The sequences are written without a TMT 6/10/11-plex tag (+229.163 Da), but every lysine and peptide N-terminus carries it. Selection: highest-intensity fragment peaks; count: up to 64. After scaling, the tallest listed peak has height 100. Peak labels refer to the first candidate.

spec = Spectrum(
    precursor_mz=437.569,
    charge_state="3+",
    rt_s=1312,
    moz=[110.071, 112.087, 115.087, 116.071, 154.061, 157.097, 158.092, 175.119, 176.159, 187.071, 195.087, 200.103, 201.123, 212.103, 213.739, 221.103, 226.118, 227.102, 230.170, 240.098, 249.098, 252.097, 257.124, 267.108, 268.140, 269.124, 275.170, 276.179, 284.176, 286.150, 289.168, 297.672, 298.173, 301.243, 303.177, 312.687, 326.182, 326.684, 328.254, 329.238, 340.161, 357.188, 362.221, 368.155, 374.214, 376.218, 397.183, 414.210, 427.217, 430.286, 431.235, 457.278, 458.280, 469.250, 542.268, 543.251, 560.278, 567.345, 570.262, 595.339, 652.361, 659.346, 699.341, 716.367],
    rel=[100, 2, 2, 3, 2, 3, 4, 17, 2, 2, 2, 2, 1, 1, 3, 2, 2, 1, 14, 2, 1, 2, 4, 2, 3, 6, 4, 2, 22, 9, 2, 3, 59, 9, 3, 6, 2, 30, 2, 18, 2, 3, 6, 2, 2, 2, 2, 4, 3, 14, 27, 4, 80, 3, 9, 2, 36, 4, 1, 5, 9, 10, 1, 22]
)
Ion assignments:
  110.071 Imm-H
  112.087 Imm-R-NH3
  157.097 int(GV)
  158.092 y1-NH3+
  175.119 y1+
  187.071 int(EG)
  195.087 int(HG)
  200.103 int(AQ)
  230.170 intact tag
  249.098 int(EH-H2O)
  257.124 int(GAQ)
  267.108 int(EH)
  286.150 y2-NH3+
  289.168 b3-H2O++
  298.173 b3++
  301.243 a1+
  303.177 y2+
  326.684 b4++
  329.238 b1+
  357.188 y3-NH3+
  374.214 y3+
  376.218 b5++
  414.210 y4-NH3+
  427.217 y8++
  430.286 a2+
  431.235 y4+
  458.280 b2+
  469.250 b7++
  542.268 y5-H2O+
  543.251 y5-NH3+
  560.278 y5+
  567.345 a3+
  595.339 b3+
  652.361 b4+
  659.346 y6+
  699.341 y7-NH3+
  716.367 y7+
Putative peptide: VEHGVEGAQR (99%)
Chemical formula: C52[13C]4H92N17[15N]O18
Monoisotopic mass: 1309.6942 Da
Explained intensity: 85%
Bond coverage: 9 of 9
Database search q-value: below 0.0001
From protein: Junctophilin (JPH2, F6YGX0)
Residues: 330-339
Observed mass: 1309.685 Da
Residues the ladder does not order: none

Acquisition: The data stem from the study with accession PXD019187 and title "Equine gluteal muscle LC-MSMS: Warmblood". Species: Equus caballus. Sample conditions: strain: Warmblood; material: gluteus medius muscle; mixed groups: myofibrillar myopathy and control horses in one TMT10 set; extract: RIPA buffer protein extract, tryptic peptides. Digest: trypsin. The instrument used was Q Exactive HF.